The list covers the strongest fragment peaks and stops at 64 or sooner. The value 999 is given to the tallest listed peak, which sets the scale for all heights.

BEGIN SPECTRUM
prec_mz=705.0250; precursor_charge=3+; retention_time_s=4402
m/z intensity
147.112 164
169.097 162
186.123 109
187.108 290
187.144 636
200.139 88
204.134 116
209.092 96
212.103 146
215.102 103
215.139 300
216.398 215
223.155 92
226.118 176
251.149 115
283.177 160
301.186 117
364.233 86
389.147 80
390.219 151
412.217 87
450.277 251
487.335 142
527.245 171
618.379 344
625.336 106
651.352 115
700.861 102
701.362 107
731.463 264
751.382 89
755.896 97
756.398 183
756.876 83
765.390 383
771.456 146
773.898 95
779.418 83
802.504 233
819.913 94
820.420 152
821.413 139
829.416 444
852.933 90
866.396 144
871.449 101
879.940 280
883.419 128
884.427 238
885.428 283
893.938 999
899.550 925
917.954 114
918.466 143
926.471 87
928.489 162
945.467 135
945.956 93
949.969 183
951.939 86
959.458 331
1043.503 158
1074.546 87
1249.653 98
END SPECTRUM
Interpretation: TIMEQFNPSLRNFIAM[Oxidation]GK
Conf.: probable, 90%
Mods: oxidation on M16
Chemical formula: C93H149N25O27S2
Explained intensity: 19%
Backbone bonds with an ion: 6 of 17
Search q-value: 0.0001
Taxon: Mus musculus
Precursor neutral mass: 2112.053 Da
Matched peaks:
* 147.112 = y1
* 186.123 = y2-18
* 187.108 = y2-17
* 187.144 = a2
* 204.134 = y2
* 215.139 = b2
* 625.336 = y11^2
* 755.896 = y13^2
* 819.913 = y14^2
* 820.420 = y14^2 iso1
* 949.969 = y16^2
* 1249.653 = y11

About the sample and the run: Derived from Mus musculus. For digestion, trypsin was used. Measured on Q Exactive HF-X (HCD).